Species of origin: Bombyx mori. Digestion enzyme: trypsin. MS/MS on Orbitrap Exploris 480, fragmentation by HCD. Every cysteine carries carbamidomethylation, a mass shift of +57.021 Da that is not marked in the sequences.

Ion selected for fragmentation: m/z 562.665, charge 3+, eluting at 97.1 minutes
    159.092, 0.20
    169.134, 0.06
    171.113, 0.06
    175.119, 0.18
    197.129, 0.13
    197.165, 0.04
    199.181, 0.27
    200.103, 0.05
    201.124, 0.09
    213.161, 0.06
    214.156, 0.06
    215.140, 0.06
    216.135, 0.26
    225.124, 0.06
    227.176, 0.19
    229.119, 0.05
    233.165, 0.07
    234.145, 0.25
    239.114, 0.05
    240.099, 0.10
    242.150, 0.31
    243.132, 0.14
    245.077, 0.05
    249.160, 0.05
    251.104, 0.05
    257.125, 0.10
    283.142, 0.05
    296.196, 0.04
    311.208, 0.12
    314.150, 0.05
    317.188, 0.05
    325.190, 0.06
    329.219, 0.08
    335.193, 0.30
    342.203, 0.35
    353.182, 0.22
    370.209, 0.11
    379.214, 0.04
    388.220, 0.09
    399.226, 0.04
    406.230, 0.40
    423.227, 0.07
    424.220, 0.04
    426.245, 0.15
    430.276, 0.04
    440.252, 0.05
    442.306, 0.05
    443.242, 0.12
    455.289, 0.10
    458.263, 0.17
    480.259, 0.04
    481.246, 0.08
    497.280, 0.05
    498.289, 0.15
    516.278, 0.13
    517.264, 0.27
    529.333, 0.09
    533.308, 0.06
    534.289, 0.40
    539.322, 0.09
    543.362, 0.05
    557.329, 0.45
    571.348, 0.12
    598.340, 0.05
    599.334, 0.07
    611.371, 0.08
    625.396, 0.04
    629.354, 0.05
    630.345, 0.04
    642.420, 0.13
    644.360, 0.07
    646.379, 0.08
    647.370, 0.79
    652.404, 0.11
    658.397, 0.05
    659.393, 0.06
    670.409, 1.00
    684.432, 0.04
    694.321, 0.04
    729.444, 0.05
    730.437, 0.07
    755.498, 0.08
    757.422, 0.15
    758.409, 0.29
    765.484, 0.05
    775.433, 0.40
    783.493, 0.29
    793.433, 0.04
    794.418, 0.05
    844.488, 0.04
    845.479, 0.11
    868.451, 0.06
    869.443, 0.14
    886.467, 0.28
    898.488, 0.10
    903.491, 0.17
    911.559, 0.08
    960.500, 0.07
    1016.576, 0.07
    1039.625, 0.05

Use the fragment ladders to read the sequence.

A precursor at m/z 562.665 with charge 3+ means a neutral mass of 1684.973 Da.

The y ladder begins at 19.018 (water plus a proton) and is read from the C-terminus:
y2 234.145: +215.127 = a gap consistent with K + S
y3 335.193: +101.048 = T
y4 406.230: +71.037 = A
y5 534.289: +128.059 = Q
y6 647.370: +113.081 = L/I
y7 775.433: +128.063 = Q
y8 903.491: +128.058 = Q
y9 1016.576: +113.085 = L/I
Between the last y ion and the whole peptide (MH+): 669.40 = residues left unassigned

Take a proton (1.007) as the start and read the b series from the N-terminus:
b2 216.135: +215.128 = a gap consistent with K + S
b3 329.219: +113.084 = L/I
b4 458.263: +129.044 = E
b5 557.329: +99.066 = V
b6 670.409: +113.080 = L/I
b7 783.493: +113.084 = L/I
b8 911.559: +128.066 = Q
b9 1039.625: +128.066 = Q

Together the steps give <gap 215.128>LEVLLQQLQAT<gap 215.127>, with each open stretch written as its mass. Leu and Ile weigh the same, so both are written L.

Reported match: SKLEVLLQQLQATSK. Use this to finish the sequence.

SK weighs 215.127, for the gap of 215.128.
SK weighs 215.127, for the gap of 215.127.
Total: 1684.972 Da calculated, 1684.973 Da from the precursor.

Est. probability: 99%
Labelled peaks: 199.181 [int LL-28], 200.103 [int QA], 201.124 [int EV-28], 213.161 [int VL], 214.156 [int LQ-28], 215.140 [int LE-28], 216.135 [b(2)], 225.124 [int LE-18], 227.176 [int LL], 229.119 [int EV], 234.145 [y(2)], 242.150 [int LQ], 243.132 [int LE], 257.125 [int QQ], 311.208 [b(3)-18], 329.219 [b(3)], 335.193 [y(3)], 342.203 [int LEV], 370.209 [int LQQ], 379.214 [y(7)-18^2], 388.220 [y(7)^2], 406.230 [y(4)], 440.252 [b(4)-18], 443.242 [y(8)-18^2], 455.289 [int LEVL], 458.263 [b(4)], 516.278 [y(5)-18], 517.264 [y(5)-17], 529.333 [a(5)], 534.289 [y(5)], 539.322 [b(5)-18], 557.329 [b(5)], 630.345 [y(6)-17], 642.420 [a(6)], 647.370 [y(6)], 652.404 [b(6)-18], 670.409 [b(6)], 757.422 [y(7)-18], 758.409 [y(7)-17], 765.484 [b(7)-18], 775.433 [y(7)], 783.493 [b(7)], 886.467 [y(8)-17], 903.491 [y(8)], 911.559 [b(8)], 1016.576 [y(9)], 1039.625 [b(9)]